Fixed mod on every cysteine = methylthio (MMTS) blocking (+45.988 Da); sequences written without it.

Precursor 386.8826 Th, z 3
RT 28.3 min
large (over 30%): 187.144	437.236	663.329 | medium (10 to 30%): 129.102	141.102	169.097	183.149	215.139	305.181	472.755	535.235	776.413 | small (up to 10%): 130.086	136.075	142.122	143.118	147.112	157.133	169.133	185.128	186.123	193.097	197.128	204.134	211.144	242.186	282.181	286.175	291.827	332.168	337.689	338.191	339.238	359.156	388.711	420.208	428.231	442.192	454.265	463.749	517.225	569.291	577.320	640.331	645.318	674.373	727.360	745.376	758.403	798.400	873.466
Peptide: TIAPIKDDTGK [99%]
Theoretical neutral mass: 1157.6292 Da | Mass error: -2.8 ppm | Explained intensity: 93% | Bond coverage: 9 of 10 | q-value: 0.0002 | From protein: non-specific serine/threonine protein kinase (AXG93_2587s1380, A0A176WSA1) | Protein positions: 373-383 | Protein's organism: Marchantia polymorpha | Observed mass: 1157.626 Da | Cleavage: one end was not made by the enzyme
Ions assigned:
129.102 → y1-H2O
130.086 → y1-NH3
141.102 → int. AP-CO
147.112 → y1
157.133 → int. IA-CO
169.097 → int. AP
183.149 → int. PI-CO
185.128 → int. IA
186.123 → y2-H2O
187.144 → a2
197.128 → b2-H2O
204.134 → y2
211.144 → int. PI
215.139 → b2
242.186 → int. IK
282.181 → int. IAP
286.175 → b3
291.827 → y8(3+)
305.181 → y3
332.168 → y6(2+)
339.238 → int. PIK
359.156 → int. KDD
388.711 → y7(2+)
420.208 → y4
428.231 → y8-H2O(2+)
437.236 → y8(2+)
454.265 → int. PIKD
463.749 → y9-H2O(2+)
472.755 → y9(2+)
517.225 → y5-H2O
535.235 → y5
569.291 → int. PIKDD
645.318 → y6-H2O
663.329 → y6
758.403 → y7-H2O
776.413 → y7
873.466 → y8

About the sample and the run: Sample: Marchantia polymorpha. The protease used was trypsin. Peptides were fragmented with HCD and the spectra were recorded on Orbitrap Exploris 480.